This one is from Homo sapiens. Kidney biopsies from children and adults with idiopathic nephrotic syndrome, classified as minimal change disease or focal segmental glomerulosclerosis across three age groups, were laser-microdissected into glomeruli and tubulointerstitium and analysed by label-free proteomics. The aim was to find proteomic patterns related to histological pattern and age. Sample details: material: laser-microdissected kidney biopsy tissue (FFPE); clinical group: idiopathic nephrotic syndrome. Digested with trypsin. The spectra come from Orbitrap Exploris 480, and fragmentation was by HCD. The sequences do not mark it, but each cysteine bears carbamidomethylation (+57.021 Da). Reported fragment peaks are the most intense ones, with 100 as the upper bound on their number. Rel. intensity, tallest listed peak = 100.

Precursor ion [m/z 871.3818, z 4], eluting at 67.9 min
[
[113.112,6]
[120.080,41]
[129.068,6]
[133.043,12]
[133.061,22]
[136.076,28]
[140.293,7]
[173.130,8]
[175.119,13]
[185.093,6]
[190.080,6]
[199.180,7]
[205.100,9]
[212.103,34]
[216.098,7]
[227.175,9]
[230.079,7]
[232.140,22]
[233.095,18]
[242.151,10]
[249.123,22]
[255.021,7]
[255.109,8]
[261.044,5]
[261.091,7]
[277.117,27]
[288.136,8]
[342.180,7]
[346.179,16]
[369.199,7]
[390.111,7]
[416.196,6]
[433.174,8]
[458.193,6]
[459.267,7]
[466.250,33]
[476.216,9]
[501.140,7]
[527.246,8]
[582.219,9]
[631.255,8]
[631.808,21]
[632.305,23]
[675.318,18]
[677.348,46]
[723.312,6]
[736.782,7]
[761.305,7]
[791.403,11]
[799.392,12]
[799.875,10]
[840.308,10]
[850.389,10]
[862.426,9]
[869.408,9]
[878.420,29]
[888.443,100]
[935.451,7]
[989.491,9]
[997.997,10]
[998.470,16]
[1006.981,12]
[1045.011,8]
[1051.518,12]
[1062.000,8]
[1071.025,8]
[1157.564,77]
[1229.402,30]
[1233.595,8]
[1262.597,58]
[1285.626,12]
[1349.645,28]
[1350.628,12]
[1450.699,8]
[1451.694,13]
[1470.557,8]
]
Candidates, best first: {"FESSMEECGGDLQGSIGTFTSPNYPNPNPHGR": "secure, 99%"}
Modified residues: only the fixed ones
Elemental formula: C147H216N42O53S2
Theoretical neutral mass: 3481.4939 Da
Intensity explained: 67%
Organism: Homo sapiens
Marked peaks: 120.080 [imm(F)]; 133.043 [imm(C(cam))]; 136.076 [imm(Y)]; 175.119 [y1]; 185.093 [internal-SP]; 212.103 [internal-PN]; 230.079 [internal-GGD]; 232.140 [y2]; 233.095 [internal-ME-CO]; 242.151 [internal-LQ]; 249.123 [a2]; 261.091 [internal-ME]; 277.117 [b2]; 369.199 [y3]; 433.174 [b4-H2O]; 466.250 [y4]; 582.219 [b5]; 631.808 [y11++]; 632.305 [y11++ iso1]; 675.318 [y12++]; 677.348 [y6]; 791.403 [y7]; 799.392 [y14++]; 840.308 [b7]; 869.408 [y16-H2O++]; 878.420 [y16++]; 888.443 [y8]; 998.470 [y19-NH3++]; 1006.981 [y19++]; 1051.518 [y9]; 1062.000 [y20-H2O++]; 1071.025 [y20++]; 1229.402 [b11]; 1233.595 [y24-NH3++]; 1262.597 [y11]; 1349.645 [y12]; 1450.699 [y13]; 1451.694 [y13 iso1]; 1470.557 [b13]